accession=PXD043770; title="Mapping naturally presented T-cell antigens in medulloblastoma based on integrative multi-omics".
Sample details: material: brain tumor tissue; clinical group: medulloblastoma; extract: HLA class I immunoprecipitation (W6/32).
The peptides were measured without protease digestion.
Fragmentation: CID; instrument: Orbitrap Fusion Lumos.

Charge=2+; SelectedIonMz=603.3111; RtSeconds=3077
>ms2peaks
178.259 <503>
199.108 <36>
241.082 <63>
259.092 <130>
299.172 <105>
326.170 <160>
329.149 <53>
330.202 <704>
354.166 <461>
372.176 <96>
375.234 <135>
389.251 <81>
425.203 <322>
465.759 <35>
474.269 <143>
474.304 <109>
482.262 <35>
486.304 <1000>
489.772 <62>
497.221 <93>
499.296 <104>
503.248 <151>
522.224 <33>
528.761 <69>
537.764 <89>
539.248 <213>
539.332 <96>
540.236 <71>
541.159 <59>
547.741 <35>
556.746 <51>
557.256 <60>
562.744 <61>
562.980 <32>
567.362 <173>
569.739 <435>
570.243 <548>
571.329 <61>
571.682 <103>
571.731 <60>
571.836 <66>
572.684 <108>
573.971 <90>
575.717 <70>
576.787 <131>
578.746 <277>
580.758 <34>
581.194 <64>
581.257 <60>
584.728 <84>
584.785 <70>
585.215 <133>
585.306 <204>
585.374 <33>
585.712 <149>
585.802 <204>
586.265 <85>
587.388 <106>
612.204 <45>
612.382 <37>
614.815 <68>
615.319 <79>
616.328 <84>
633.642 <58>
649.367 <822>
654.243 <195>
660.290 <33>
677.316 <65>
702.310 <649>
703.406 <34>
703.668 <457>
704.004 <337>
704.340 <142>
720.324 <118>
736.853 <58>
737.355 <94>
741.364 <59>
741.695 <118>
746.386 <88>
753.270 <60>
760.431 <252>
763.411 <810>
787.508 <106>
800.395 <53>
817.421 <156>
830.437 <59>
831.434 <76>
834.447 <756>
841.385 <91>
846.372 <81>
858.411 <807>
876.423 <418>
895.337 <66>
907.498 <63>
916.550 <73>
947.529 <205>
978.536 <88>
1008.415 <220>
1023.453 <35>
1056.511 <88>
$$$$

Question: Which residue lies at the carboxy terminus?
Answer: Leucine or isoleucine (L/I).

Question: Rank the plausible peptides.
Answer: EEIANYRPTL (prob. 0.99)

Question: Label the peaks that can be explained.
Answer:
ion	m/z
int. PT	199.11
b2-H2O	241.08
b2	259.09
int. IAN	299.17
y3	330.20
b3-H2O	354.17
b3	372.18
b4-H2O	425.20
y8-NH3 2+	465.76
y8 2+	474.27
y4	486.30
b9-H2O 2+	528.76
b9 2+	537.76
b5-H2O	539.25
b5	557.26
y5	649.37
b6-H2O	702.31
b6	720.32
y6-NH3	746.39
y6	763.41
y7-NH3	817.42
y7	834.45
b7-H2O	858.41
b7	876.42
y8	947.53
b9-H2O	1056.51

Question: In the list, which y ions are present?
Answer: y3, y4, y5, y6, y7 and y8.

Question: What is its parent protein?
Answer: Spectrin beta chain, non-erythrocytic 1 (SPTBN1, Q01082), residues 791 to 800.

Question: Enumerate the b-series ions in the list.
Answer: b2, b3, b5, b6, b7 and b9.

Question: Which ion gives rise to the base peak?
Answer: Ion y4 is the peak at m/z 486.304: the last 4 residues (RPTL), charge 1+.